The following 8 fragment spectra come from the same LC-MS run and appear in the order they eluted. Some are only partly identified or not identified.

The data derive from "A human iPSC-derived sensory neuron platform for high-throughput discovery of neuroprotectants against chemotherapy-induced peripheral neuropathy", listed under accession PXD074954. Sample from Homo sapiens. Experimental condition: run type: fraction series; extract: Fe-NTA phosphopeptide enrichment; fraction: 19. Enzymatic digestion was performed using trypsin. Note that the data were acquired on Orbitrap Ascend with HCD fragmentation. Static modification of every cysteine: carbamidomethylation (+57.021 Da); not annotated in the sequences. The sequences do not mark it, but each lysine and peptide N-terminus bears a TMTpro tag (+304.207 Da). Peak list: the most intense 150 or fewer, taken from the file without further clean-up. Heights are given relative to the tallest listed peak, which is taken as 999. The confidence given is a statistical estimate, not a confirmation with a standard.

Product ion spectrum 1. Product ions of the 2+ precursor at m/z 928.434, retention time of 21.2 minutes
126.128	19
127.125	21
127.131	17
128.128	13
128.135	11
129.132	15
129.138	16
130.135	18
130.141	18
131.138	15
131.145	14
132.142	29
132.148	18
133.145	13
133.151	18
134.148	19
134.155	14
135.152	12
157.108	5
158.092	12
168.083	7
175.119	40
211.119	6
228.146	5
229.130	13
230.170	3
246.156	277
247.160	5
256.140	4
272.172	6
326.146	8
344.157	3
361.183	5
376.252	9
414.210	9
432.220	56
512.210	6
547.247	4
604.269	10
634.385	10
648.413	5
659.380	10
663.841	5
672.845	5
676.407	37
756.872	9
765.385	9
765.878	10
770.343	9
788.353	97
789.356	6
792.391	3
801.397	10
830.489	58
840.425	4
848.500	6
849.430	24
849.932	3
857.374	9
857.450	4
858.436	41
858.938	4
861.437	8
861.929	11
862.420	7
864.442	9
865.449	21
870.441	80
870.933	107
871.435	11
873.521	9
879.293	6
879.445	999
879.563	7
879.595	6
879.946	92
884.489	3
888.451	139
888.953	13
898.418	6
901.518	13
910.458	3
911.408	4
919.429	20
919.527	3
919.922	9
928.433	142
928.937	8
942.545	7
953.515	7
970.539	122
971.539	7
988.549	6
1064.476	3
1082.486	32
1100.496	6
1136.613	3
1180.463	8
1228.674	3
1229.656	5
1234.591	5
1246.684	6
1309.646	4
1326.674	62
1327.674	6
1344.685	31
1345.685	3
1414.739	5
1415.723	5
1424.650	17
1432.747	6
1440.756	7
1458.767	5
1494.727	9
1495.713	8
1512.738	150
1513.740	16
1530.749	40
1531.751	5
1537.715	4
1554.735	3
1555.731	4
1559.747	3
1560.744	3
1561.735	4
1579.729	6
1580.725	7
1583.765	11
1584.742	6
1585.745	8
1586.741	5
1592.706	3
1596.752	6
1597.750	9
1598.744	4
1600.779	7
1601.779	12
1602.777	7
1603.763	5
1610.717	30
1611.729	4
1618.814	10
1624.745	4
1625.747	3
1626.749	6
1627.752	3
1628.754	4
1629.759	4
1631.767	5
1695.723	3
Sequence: AGSRPQS(ph)PSGDADAR (probable, 90%)
Formula: C65[13C]7H120N23[15N]2O30P; Explained intensity: 73%; Cleavages seen: 10 of 14; Residues whose order the peaks leave open: G2-R4, P5-Q6, P8-S9
Annotated peaks: y1 (175.119) | y2 (246.156) | y3 (361.183) | y4 (432.220) | y5 (547.247) | y6 (604.269) | y8 (788.353) | y11 (1180.463) | b1 (376.252) | b4 (676.407) | b6 (901.518) | b11 (1424.650) | b13 (1610.717) | y1-H2O (157.108) | y1-NH3 (158.092) | y2-H2O (228.146) | y2-NH3 (229.130) | y3-NH3 (344.157) | y4-H2O (414.210) | y8-H2O (770.343) | y9-H3PO4 (857.374) | y11-H3PO4 (1082.486) | b4-NH3 (659.380) | b6-NH3 (884.489) | b7-H3PO4 (970.539) | b9-H2O (1234.591) | b11-H3PO4 (1326.674) | b11-H3PO4²⁺ (663.841) | b13-H3PO4 (1512.738) | b13-H2O (1592.706) | b13-H3PO4²⁺ (756.872) | b14-H3PO4 (1583.765) | b14-H3PO4²⁺ (792.391) | a4 (648.413) | a6 (873.521) | parent-H3PO4²⁺ (879.445) | parent-H2O²⁺ (919.429) | parent²⁺ (928.433) | tag reporter (126.128) | tag reporter (127.125) | tag reporter (127.131) | tag reporter (128.128) | tag reporter (128.135) | tag reporter (129.132) | tag reporter (129.138) | tag reporter (130.135) | tag reporter (130.141) | tag reporter (131.138) | tag reporter (131.145) | tag reporter (132.142) | tag reporter (132.148) | tag reporter (133.145) | tag reporter (133.151) | tag reporter (134.148) | tag reporter (134.155) | tag reporter (135.152) | y2 M+1 (247.160) | y8 M+1 (789.356) | parent-H3PO4²⁺ M+1 (879.946) | parent²⁺ M+1 (928.937) | b7-H3PO4 M+1 (971.539) | b11-H3PO4 M+1 (1327.674) | b13-H3PO4 M+1 (1513.740) | b13 M+1 (1611.729)

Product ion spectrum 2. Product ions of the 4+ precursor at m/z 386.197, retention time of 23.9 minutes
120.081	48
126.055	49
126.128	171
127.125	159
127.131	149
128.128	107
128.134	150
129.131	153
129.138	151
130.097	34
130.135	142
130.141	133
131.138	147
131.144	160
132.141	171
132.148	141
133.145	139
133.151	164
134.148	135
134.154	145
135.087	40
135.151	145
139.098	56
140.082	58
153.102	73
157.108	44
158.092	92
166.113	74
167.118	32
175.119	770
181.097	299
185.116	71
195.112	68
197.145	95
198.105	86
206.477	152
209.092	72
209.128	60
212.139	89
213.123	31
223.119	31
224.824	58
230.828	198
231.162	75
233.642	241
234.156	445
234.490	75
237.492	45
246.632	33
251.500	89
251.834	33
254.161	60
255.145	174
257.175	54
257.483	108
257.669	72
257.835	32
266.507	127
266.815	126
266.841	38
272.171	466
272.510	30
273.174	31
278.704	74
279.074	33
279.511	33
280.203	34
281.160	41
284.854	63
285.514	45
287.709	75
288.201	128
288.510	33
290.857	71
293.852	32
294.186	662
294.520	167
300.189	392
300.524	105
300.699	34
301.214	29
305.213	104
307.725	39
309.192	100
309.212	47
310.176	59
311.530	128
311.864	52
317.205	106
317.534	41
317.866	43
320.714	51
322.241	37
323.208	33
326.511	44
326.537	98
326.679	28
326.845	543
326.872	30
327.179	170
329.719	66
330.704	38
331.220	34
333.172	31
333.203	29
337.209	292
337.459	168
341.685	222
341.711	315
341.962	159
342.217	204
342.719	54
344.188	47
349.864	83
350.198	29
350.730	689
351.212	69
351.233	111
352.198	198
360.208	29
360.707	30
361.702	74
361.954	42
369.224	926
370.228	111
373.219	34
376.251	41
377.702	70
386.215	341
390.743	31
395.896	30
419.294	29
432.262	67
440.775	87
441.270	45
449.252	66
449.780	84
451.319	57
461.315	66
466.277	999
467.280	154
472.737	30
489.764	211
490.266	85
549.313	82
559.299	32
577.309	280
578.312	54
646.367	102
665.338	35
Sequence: RRT(ph)PT(ph)PPPR (confident, 99%)
Formula: C54[13C]7H107N19[15N]2O21P2; Explained intensity: 49%; Cleavages seen: 7 of 8; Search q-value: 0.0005; Residues whose order the peaks leave open: P4-T5
Annotated peaks: y1 (175.119) | y2 (272.171) | y3 (369.224) | y3²⁺ (185.116) | y4 (466.277) | y4²⁺ (233.642) | b1 (461.315) | b2²⁺ (309.212) | b2³⁺ (206.477) | b3³⁺ (266.815) | y1-H2O (157.108) | y1-NH3 (158.092) | y2-H2O (254.161) | y2-NH3 (255.145) | y3-H2O (351.212) | y3-NH3 (352.198) | y4-NH3 (449.252) | y5-H3PO4 (549.313) | y6-H3PO4 (646.367) | b2-NH3²⁺ (300.699) | b3-H3PO4²⁺ (350.730) | b5-H3PO4²⁺ (489.764) | parent-H3PO4⁴⁺ (361.702) | int PP-CO (167.118) | int PP (195.112) | int T(ph)P (279.074) | tag ion (305.213) | tag reporter (126.128) | tag reporter (127.125) | tag reporter (127.131) | tag reporter (128.128) | tag reporter (128.134) | tag reporter (129.131) | tag reporter (129.138) | tag reporter (130.135) | tag reporter (130.141) | tag reporter (131.138) | tag reporter (131.144) | tag reporter (132.141) | tag reporter (132.148) | tag reporter (133.145) | tag reporter (133.151) | tag reporter (134.148) | tag reporter (134.154) | tag reporter (135.151) | y2 M+1 (273.174) | b3-H3PO4²⁺ M+1 (351.233) | parent-H3PO4⁴⁺ M+1 (361.954) | y3 M+1 (370.228) | y4 M+1 (467.280) | b5-H3PO4²⁺ M+1 (490.266)

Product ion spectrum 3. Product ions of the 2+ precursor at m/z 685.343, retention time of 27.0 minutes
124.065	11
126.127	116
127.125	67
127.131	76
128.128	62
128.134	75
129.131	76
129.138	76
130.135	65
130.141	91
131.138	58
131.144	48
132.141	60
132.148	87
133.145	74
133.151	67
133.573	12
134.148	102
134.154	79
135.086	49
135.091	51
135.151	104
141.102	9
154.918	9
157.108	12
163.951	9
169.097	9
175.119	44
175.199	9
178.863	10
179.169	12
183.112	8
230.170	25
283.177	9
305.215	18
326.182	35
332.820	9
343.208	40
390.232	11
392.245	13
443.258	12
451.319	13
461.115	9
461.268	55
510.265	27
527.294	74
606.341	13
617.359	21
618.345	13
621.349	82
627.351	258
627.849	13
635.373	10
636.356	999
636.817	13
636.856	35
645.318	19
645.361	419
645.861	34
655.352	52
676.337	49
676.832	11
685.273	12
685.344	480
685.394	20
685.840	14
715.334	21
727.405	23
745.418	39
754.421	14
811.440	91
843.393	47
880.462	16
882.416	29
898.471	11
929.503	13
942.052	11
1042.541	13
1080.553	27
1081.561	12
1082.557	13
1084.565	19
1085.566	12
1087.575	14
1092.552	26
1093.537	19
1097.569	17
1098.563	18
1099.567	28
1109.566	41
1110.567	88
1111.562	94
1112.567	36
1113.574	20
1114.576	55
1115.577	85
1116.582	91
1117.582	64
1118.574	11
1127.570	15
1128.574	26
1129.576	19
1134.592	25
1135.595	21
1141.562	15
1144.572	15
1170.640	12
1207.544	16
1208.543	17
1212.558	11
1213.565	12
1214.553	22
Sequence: SS(ph)GVQPSPAR (likely, 75%); alternatively S(ph)SGVQPSPAR (unlikely, 20%)
Annotated peaks (first sequence): y1 (175.119) | y3 (343.208) | y5 (527.294) | y6 (655.352) | y7 (754.421) | y8 (811.440) | b1 (392.245) | b4 (715.334) | b5 (843.393) | y1-H2O (157.108) | y3-NH3 (326.182) | y5-NH3 (510.265) | y9-H3PO4 (880.462) | b2-H3PO4 (461.268) | b4-H3PO4 (617.359) | b5-H3PO4 (745.418) | b7-H3PO4 (929.503) | parent-H3PO4²⁺ (636.356) | parent-H2O²⁺ (676.337) | parent²⁺ (685.344) | int PA-CO (141.102) | int PA (169.097) | tag ion (305.215) | tag reporter (126.127) | tag reporter (127.125) | tag reporter (127.131) | tag reporter (128.128) | tag reporter (128.134) | tag reporter (129.131) | tag reporter (129.138) | tag reporter (130.135) | tag reporter (130.141) | tag reporter (131.138) | tag reporter (131.144) | tag reporter (132.141) | tag reporter (132.148) | tag reporter (133.145) | tag reporter (133.151) | tag reporter (134.148) | tag reporter (134.154) | tag reporter (135.151) | parent-H3PO4²⁺ M+1 (636.856) | parent-H2O²⁺ M+1 (676.832) | parent²⁺ M+1 (685.840)

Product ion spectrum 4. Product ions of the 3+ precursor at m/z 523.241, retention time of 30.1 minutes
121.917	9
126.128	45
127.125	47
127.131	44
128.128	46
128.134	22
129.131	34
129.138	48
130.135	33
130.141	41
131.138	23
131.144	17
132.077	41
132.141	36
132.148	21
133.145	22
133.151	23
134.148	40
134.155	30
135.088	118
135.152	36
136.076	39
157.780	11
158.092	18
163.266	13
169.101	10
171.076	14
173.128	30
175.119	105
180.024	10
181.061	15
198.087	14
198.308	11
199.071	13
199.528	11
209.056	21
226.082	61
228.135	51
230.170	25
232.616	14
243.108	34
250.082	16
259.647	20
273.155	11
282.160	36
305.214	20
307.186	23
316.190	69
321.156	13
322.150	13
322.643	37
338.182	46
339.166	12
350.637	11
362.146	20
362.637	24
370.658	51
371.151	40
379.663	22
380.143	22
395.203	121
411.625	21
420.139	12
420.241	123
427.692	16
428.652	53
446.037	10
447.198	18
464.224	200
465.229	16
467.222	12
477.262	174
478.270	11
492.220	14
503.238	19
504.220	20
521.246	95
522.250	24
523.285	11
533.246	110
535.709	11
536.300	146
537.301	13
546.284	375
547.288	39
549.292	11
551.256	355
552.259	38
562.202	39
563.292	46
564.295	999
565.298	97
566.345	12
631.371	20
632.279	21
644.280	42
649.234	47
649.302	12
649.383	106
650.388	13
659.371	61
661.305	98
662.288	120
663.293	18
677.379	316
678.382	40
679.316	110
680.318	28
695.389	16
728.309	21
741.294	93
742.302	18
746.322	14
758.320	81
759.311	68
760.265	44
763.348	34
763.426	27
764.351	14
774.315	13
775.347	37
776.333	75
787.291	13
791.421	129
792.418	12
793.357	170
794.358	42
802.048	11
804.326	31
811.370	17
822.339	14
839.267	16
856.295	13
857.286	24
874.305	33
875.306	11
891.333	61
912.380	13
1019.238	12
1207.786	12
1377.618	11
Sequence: DGSLNQSS(ph)GYR (confident, 99%)
Formula: C55[13C]7H100N17[15N]2O26P; Explained intensity: 68%; Cleavages seen: 10 of 10; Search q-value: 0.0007; Residues whose order the peaks leave open: none
Annotated peaks: y1 (175.119) | y2 (338.182) | y3 (395.203) | y4 (562.202) | y5 (649.234) | y7 (891.333) | b1 (420.241) | b2 (477.262) | b3 (564.295) | b4 (677.379) | b5 (791.421) | y1-NH3 (158.092) | y2-NH3 (321.156) | y4-H3PO4 (464.224) | y4-H3PO4²⁺ (232.616) | y5-H3PO4 (551.256) | y6-H3PO4 (679.316) | y6-NH3 (760.265) | y6-H2O²⁺ (380.143) | y7-H3PO4 (793.357) | y7-NH3 (874.305) | b3-H2O (546.284) | b4-H2O (659.371) | a3 (536.300) | a4 (649.383) | a5 (763.426) | int LN (228.135) | int NQ (243.108) | imm Y (136.076) | tag ion (305.214) | tag reporter (126.128) | tag reporter (127.125) | tag reporter (127.131) | tag reporter (128.128) | tag reporter (128.134) | tag reporter (129.131) | tag reporter (129.138) | tag reporter (130.135) | tag reporter (130.141) | tag reporter (131.138) | tag reporter (131.144) | tag reporter (132.141) | tag reporter (132.148) | tag reporter (133.145) | tag reporter (133.151) | tag reporter (134.148) | tag reporter (134.155) | tag reporter (135.152) | y4-H3PO4 M+1 (465.229) | a3 M+1 (537.301) | b3-H2O M+1 (547.288) | y5-H3PO4 M+1 (552.259) | b3 M+1 (565.298) | a4 M+1 (650.388) | b4 M+1 (678.382) | y6-H3PO4 M+1 (680.318) | b5 M+1 (792.418) | y7-H3PO4 M+1 (794.358) | y7-NH3 M+1 (875.306)

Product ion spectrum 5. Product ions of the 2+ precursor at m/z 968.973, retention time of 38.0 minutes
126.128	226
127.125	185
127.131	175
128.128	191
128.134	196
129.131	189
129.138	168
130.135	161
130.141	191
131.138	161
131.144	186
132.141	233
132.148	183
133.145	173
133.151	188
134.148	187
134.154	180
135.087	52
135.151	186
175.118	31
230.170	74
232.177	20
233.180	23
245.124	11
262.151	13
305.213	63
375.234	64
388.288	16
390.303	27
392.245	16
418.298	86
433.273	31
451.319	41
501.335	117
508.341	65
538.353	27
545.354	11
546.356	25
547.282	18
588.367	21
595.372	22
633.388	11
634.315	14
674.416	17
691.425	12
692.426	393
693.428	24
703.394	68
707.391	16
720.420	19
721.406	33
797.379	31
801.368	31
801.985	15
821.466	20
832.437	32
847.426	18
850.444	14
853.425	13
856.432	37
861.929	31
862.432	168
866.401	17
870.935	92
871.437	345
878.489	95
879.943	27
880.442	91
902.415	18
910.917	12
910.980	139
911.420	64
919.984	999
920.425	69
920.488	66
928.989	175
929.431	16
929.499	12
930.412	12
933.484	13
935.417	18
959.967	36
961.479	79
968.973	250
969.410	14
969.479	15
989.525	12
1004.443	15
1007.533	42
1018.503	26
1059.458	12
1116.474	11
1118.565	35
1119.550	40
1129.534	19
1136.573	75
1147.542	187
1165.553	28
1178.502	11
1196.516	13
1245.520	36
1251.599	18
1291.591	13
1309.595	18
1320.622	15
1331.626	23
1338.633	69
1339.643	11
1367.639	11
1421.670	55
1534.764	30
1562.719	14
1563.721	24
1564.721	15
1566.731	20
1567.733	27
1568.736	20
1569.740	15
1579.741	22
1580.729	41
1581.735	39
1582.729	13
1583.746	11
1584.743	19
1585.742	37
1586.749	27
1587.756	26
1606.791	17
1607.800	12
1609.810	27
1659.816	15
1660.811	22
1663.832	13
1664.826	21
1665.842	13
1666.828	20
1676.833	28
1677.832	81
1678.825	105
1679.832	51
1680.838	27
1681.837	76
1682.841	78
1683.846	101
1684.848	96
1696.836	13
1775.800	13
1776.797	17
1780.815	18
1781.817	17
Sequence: LT(ph)SDEEGEPSGK (probable, 95%)
Formula: C66[13C]14H132N15[15N]4O33P; Explained intensity: 66%; Cleavages seen: 11 of 11; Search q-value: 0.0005; Residues whose order the peaks leave open: none
Annotated peaks: y1 (451.319) | y2 (508.341) | y3 (595.372) | y4 (692.426) | y5 (821.466) | y6 (878.489) | y7 (1007.533) | y8 (1136.573) | y9 (1251.599) | y10 (1338.633) | b1 (418.298) | b4 (801.368) | b5 (930.412) | b6 (1059.458) | b7 (1116.474) | b8 (1245.520) | y4-H2O (674.416) | y7-H2O (989.525) | y8-H2O (1118.565) | y8-NH3 (1119.550) | y10-H2O (1320.622) | y11-H3PO4 (1421.670) | b2-H3PO4 (501.335) | b3-H3PO4 (588.367) | b4-H3PO4 (703.394) | b5-H3PO4 (832.437) | b6-H3PO4 (961.479) | b7-H3PO4 (1018.503) | b8-H3PO4 (1147.542) | b10-H3PO4 (1331.626) | a1 (390.303) | a5 (902.415) | parent-H3PO4²⁺ (919.984) | parent-H2O²⁺ (959.967) | parent²⁺ (968.973) | tag ion (305.213) | tag reporter (126.128) | tag reporter (127.125) | tag reporter (127.131) | tag reporter (128.128) | tag reporter (128.134) | tag reporter (129.131) | tag reporter (129.138) | tag reporter (130.135) | tag reporter (130.141) | tag reporter (131.138) | tag reporter (131.144) | tag reporter (132.141) | tag reporter (132.148) | tag reporter (133.145) | tag reporter (133.151) | tag reporter (134.148) | tag reporter (134.154) | tag reporter (135.151) | y4 M+1 (693.428) | parent-H3PO4²⁺ M+1 (920.488) | parent²⁺ M+1 (969.479) | y10 M+1 (1339.643)

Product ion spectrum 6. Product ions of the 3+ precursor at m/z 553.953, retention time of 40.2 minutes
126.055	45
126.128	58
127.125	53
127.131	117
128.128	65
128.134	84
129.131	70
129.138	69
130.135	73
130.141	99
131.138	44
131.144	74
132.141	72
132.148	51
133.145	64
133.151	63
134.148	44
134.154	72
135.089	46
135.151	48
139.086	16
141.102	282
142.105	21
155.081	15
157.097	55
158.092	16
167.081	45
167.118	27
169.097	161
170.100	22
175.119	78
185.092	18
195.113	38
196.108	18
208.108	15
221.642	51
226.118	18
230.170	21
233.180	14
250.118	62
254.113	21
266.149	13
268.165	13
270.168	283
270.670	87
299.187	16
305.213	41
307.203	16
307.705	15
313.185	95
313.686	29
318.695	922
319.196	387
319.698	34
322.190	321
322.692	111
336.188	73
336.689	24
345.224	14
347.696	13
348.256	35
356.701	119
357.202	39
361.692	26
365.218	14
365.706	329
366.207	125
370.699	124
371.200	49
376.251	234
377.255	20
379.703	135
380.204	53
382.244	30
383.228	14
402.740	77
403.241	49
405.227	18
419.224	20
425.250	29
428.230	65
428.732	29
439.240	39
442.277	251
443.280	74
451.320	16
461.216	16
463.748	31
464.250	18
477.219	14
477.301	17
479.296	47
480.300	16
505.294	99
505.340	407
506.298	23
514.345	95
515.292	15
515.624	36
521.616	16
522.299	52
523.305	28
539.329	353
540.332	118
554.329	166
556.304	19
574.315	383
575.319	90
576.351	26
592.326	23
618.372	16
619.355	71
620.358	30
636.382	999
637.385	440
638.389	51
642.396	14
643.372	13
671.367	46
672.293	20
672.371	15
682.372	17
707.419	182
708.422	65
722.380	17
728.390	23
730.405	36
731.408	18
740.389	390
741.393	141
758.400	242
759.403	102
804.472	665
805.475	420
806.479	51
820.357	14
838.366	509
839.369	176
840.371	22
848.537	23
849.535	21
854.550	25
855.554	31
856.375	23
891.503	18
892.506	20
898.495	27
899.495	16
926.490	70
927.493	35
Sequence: AES(ph)PSPAPPPGLR (confident, 99%)
Formula: C64[13C]7H116N17[15N]2O24P; Explained intensity: 71%; Cleavages seen: 11 of 12; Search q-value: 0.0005; Residues whose order the peaks leave open: G11-L12
Annotated peaks: y1 (175.119) | y3 (345.224) | y4 (442.277) | y4²⁺ (221.642) | y5 (539.329) | y5²⁺ (270.168) | y6 (636.382) | y6²⁺ (318.695) | y7 (707.419) | y8 (804.472) | y8²⁺ (402.740) | y9 (891.503) | b1 (376.251) | b2 (505.294) | b3 (672.293) | b5 (856.375) | y1-NH3 (158.092) | y4-NH3 (425.250) | y5-NH3 (522.299) | y6-NH3 (619.355) | b3-H3PO4 (574.315) | b4-H3PO4 (671.367) | b5-H3PO4 (758.400) | b5-H2O (838.366) | b7-H3PO4 (926.490) | a1 (348.256) | a2 (477.301) | int PA-CO (141.102) | int PG (155.081) | int PS-CO (157.097) | int PS-H2O (167.081) | int PP-CO (167.118) | int PA (169.097) | int PS (185.092) | int PP (195.113) | int PAP (266.149) | int PGL (268.165) | int PPGL (365.218) | tag ion (305.213) | tag reporter (126.128) | tag reporter (127.125) | tag reporter (127.131) | tag reporter (128.128) | tag reporter (128.134) | tag reporter (129.131) | tag reporter (129.138) | tag reporter (130.135) | tag reporter (130.141) | tag reporter (131.138) | tag reporter (131.144) | tag reporter (132.141) | tag reporter (132.148) | tag reporter (133.145) | tag reporter (133.151) | tag reporter (134.148) | tag reporter (134.154) | tag reporter (135.151) | int PA-CO M+1 (142.105) | int PA M+1 (170.100) | y5²⁺ M+1 (270.670) | y6²⁺ M+1 (319.196) | y6²⁺ M+2 (319.698) | b1 M+1 (377.255) | y8²⁺ M+1 (403.241) | y4 M+1 (443.280) | b2 M+1 (506.298) | y5-NH3 M+1 (523.305) | y5 M+1 (540.332) | b3-H3PO4 M+1 (575.319) | y6-NH3 M+1 (620.358) | y6 M+1 (637.385) | y6 M+2 (638.389) | b4-H3PO4 M+1 (672.371) | y7 M+1 (708.422) | b5-H3PO4 M+1 (759.403) | y8 M+1 (805.475) | y8 M+2 (806.479) | b5-H2O M+1 (839.369) | b5-H2O M+2 (840.371) | y9 M+1 (892.506) | b7-H3PO4 M+1 (927.493)

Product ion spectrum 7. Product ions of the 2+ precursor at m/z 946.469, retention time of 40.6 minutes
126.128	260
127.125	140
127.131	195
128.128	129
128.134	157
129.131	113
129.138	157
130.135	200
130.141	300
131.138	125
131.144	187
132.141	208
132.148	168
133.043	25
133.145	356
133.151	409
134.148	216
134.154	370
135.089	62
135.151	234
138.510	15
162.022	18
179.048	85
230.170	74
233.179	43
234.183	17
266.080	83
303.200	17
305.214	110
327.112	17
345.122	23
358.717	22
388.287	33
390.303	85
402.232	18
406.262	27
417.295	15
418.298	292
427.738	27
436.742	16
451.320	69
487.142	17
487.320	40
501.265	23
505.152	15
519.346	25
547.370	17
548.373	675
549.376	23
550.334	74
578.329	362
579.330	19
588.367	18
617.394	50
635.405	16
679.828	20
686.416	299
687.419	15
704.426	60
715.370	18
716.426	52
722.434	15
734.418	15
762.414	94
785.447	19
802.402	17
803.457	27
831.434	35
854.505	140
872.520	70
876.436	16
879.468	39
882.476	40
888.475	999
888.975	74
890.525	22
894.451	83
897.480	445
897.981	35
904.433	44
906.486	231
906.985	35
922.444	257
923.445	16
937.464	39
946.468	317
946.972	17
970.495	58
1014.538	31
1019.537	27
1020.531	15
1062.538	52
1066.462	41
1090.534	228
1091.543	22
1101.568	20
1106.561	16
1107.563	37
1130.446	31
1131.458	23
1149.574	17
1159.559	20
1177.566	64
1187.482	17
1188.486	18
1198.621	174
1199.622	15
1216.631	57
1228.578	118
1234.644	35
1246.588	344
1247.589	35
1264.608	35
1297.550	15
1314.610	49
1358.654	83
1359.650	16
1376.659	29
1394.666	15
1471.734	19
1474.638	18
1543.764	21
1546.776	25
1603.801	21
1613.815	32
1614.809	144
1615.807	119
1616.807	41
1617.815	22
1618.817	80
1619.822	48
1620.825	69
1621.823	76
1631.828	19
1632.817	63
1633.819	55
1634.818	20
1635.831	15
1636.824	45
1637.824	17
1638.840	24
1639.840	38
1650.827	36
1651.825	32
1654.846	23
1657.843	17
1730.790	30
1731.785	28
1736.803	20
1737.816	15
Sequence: LCPSCPASS(ph)PK (confident, 99%)
Formula: C65[13C]14H133N16[15N]4O26PS2; Explained intensity: 63%; Cleavages seen: 8 of 10; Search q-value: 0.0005; Residues whose order the peaks leave open: P3-S4, P6-A7
Annotated peaks: y1 (451.320) | y2 (548.373) | y3 (715.370) | y4 (802.402) | y6 (970.495) | y9 (1314.610) | y10 (1474.638) | b1 (418.298) | b2 (578.329) | b4 (762.414) | b5 (922.444) | b7 (1090.534) | b8 (1177.566) | y3-H3PO4 (617.394) | y4-H3PO4 (704.426) | y6-H3PO4 (872.520) | y9-H3PO4 (1216.631) | y10-H3PO4 (1376.659) | b5-H2O (904.433) | b8-H2O (1159.559) | b9-H3PO4 (1246.588) | a1 (390.303) | a2 (550.334) | a4 (734.418) | a5 (894.451) | a7 (1062.538) | a8 (1149.574) | parent-H3PO4²⁺ (897.480) | parent-H2O²⁺ (937.464) | parent²⁺ (946.468) | int CPS-H2O (327.112) | int CPS (345.122) | int CPSC (505.152) | imm C(cam) (133.043) | tag ion (305.214) | tag reporter (126.128) | tag reporter (127.125) | tag reporter (127.131) | tag reporter (128.128) | tag reporter (128.134) | tag reporter (129.131) | tag reporter (129.138) | tag reporter (130.135) | tag reporter (130.141) | tag reporter (131.138) | tag reporter (131.144) | tag reporter (132.141) | tag reporter (132.148) | tag reporter (133.145) | tag reporter (133.151) | tag reporter (134.148) | tag reporter (134.154) | tag reporter (135.151) | y2 M+1 (549.376) | b2 M+1 (579.330) | parent-H3PO4²⁺ M+1 (897.981) | b5 M+1 (923.445) | parent²⁺ M+1 (946.972) | b7 M+1 (1091.543) | b9-H3PO4 M+1 (1247.589)

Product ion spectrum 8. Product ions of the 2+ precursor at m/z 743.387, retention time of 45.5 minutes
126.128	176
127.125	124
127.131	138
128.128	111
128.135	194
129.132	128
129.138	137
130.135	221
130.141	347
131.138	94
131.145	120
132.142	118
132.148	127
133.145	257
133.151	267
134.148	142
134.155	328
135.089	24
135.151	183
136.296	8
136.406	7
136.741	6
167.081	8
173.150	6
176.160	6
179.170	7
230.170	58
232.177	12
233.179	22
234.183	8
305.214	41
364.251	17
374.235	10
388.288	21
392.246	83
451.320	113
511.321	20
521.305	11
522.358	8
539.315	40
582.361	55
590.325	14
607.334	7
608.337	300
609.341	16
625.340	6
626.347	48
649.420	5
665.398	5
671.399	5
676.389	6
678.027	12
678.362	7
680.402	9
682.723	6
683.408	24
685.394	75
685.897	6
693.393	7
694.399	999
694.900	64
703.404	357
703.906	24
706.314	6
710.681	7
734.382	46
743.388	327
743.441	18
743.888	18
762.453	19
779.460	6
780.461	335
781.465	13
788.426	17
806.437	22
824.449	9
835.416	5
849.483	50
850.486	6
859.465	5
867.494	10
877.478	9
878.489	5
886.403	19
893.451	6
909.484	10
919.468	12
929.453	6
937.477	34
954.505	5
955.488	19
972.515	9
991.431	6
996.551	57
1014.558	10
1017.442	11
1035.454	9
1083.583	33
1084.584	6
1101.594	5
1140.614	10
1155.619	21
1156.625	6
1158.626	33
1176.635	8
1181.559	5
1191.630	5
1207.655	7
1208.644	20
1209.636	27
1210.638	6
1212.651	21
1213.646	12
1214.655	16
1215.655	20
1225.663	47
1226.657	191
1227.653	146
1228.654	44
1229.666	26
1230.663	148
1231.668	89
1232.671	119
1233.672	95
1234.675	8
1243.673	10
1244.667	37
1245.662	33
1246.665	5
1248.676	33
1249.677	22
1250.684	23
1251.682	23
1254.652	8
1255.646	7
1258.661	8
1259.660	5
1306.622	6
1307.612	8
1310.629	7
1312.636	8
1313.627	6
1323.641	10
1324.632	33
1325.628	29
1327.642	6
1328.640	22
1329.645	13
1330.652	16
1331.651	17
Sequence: SFS(ph)PTMK (confident, 99%)
Formula: C51[13C]14H107N10[15N]4O20PS; Explained intensity: 70%; Cleavages seen: 6 of 6; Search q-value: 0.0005; Residues whose order the peaks leave open: none
Annotated peaks: y1 (451.320) | y2 (582.361) | y3 (683.408) | y4 (780.461) | b1 (392.246) | b2 (539.315) | b3 (706.314) | b6 (1035.454) | y3-H2O (665.398) | y4-H2O (762.453) | y5-H3PO4 (849.483) | y5-H2O (929.453) | y6-H3PO4 (996.551) | b2-H2O (521.305) | b3-H3PO4 (608.337) | b5-H3PO4 (806.437) | b5-H2O (886.403) | b6-H3PO4 (937.477) | b6-H2O (1017.442) | a1 (364.251) | a2 (511.321) | parent-H3PO4²⁺ (694.399) | parent-H2O²⁺ (734.382) | parent²⁺ (743.388) | tag ion (305.214) | tag reporter (126.128) | tag reporter (127.125) | tag reporter (127.131) | tag reporter (128.128) | tag reporter (128.135) | tag reporter (129.132) | tag reporter (129.138) | tag reporter (130.135) | tag reporter (130.141) | tag reporter (131.138) | tag reporter (131.145) | tag reporter (132.142) | tag reporter (132.148) | tag reporter (133.145) | tag reporter (133.151) | tag reporter (134.148) | tag reporter (134.155) | tag reporter (135.151) | b3-H3PO4 M+1 (609.341) | parent-H3PO4²⁺ M+1 (694.900) | parent²⁺ M+1 (743.888) | y4 M+1 (781.465) | y5-H3PO4 M+1 (850.486)